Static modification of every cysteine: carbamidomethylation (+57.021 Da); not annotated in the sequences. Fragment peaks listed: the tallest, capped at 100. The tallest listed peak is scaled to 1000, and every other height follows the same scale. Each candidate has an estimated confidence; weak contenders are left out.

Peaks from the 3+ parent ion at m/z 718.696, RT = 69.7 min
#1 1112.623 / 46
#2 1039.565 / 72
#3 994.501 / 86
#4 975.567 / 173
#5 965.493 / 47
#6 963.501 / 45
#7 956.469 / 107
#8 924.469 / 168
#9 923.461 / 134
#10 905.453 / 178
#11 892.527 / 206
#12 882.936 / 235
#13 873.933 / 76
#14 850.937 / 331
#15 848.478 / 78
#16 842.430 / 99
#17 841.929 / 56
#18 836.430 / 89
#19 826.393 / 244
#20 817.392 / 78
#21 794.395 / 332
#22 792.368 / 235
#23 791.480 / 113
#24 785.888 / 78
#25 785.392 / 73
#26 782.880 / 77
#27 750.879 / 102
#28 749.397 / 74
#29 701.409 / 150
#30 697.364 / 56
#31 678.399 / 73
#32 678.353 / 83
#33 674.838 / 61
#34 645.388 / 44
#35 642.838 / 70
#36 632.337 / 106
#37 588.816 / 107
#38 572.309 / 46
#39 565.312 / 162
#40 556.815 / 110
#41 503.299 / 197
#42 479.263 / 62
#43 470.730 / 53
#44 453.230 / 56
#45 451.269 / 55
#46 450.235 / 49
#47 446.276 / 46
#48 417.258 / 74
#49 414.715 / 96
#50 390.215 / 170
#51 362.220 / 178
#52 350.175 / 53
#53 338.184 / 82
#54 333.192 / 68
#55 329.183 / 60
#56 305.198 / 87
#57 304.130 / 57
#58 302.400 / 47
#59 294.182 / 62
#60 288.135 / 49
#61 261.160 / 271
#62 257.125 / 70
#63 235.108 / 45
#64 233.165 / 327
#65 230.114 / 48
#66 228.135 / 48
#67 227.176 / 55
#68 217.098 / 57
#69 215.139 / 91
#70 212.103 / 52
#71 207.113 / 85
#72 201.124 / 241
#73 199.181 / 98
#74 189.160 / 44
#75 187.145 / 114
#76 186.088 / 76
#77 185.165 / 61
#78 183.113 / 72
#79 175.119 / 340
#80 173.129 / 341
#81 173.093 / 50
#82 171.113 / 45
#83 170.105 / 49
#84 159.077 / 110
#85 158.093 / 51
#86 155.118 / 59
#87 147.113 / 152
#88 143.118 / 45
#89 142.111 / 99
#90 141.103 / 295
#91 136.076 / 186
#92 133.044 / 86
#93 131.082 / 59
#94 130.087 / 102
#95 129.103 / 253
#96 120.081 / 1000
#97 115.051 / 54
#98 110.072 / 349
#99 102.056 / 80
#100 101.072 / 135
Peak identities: y1 = 175.119 | y2 = 338.184 | y3 = 451.269 | y4 = 565.312 | y5 = 678.399 | y6 = 791.480 | y7 = 892.527 | y8 = 1039.565 | y9++ = 588.816 | y11++ = 674.838 | y13++ = 782.880 | y14++ = 826.393 | y15++ = 882.936 | y16++ = 956.469 | b2 = 390.215 | b3 = 503.299 | y1-NH3 = 158.093 | y8-CH4SO = 975.567 | y9-CH4SO = 1112.623 | y9-CH4SO++ = 556.815 | y11-CH4SO++ = 642.838 | y13-CH4SO++ = 750.879 | y14-CH4SO++ = 794.395 | y14-H2O++ = 817.392 | y15-CH4SO++ = 850.937 | y15-H2O++ = 873.933 | y16-CH4SO++ = 924.469 | a2 = 362.220 | precursor-CH4SO+++ = 697.364 | imm. E = 102.056 | imm. H = 110.072 | imm. F = 120.081 | imm. Y = 136.076
Top hit: K(gg)FISSEGDHM(ox)TLLNIYR
Match confidence: near certain, 99%
PTMs: a diglycine remnant of ubiquitin on K1 and oxidation on M10
Elemental formula: C94H148N26O30S
Protein: ATP-dependent RNA helicase DHX33 (DHX33, Q9H6R0)
Position in protein: 551-567
Protein's organism: Homo sapiens
Order not shown by the fragments: S5-E6, G7-D8

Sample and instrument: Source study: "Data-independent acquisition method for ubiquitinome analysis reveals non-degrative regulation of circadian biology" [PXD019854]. Sample from Homo sapiens. Sample details: strain: U2OS; material: cells; treatment: MG132 (proteasome inhibitor); dose: 10 µM; time: 4 h; medium: DMEM with 10% fetal bovine serum; extract: diGly (K-ε-GG) antibody enrichment; fraction: pool P1. Digested with trypsin. Acquired on Q Exactive with HCD.